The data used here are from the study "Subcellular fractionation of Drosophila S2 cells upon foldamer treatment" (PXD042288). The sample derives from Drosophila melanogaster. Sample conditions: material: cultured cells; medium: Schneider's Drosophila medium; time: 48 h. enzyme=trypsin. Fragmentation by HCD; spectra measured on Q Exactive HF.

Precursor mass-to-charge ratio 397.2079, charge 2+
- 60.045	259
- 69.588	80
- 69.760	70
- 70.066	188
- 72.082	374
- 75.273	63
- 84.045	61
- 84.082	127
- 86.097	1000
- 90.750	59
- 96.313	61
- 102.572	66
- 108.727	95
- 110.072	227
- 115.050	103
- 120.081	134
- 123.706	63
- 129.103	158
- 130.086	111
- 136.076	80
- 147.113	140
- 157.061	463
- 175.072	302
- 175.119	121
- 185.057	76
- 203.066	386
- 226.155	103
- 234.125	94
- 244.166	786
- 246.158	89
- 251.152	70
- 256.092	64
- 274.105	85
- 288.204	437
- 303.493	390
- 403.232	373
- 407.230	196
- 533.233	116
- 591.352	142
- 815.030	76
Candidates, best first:
1. SDALYPK 0.99
Formula: C36H56N8O12; Theoretical neutral mass: 792.4018 Da; Matched intensity: 53%; From protein: RE21095p (GstE6, Q7JZM3); Position in protein: 91-97; Protein's organism: Drosophila melanogaster; Cleavage: one end was not made by the enzyme; Stretches of unproven order: S1-D2
Ion assignments: [(147.113, "y1"), (244.166, "y2"), (407.230, "y3"), (591.352, "y5"), (203.066, "b2"), (274.105, "b3"), (129.103, "y1-H2O"), (130.086, "y1-NH3"), (226.155, "y2-H2O"), (185.057, "b2-H2O"), (256.092, "b3-H2O"), (60.045, "a1"), (175.072, "a2"), (70.066, "immonium P"), (84.082, "immonium K-NH3"), (86.097, "immonium L/I"), (136.076, "immonium Y")]